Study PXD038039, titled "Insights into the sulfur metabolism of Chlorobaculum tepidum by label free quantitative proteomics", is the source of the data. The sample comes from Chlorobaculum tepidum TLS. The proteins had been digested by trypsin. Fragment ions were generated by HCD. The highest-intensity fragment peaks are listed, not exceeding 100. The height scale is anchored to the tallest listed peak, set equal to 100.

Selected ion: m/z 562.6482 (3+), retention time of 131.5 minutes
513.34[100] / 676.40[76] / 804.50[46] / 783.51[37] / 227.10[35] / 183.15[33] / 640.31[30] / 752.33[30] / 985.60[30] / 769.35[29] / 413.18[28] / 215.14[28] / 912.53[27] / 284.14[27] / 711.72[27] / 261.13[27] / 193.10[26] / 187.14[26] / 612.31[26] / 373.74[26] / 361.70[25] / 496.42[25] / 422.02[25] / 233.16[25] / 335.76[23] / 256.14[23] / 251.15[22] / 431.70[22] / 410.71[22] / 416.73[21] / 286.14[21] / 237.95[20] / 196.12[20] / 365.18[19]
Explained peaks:
256.14,a2
284.14,b2
413.18,b3
513.34,y5
640.31,b5
676.40,y6
752.33,b6-NH3
769.35,b6
804.50,y7
First choice: PWENIEIKYPVGIK
Confidence in the match: 0.99
Competing matches: none
Modifications: none
Molecular formula: C81H124N18O21
Monoisotopic mass: 1684.9188 Da
Precursor error: +2.3 ppm
Matched intensity: 38%
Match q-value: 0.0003
Species: Chlorobaculum tepidum
Observed mass: 1684.923 Da
Cleavage: one end was not made by the enzyme
Order not fixed by the main ion series: P1-W2, N4-I5, P10-K14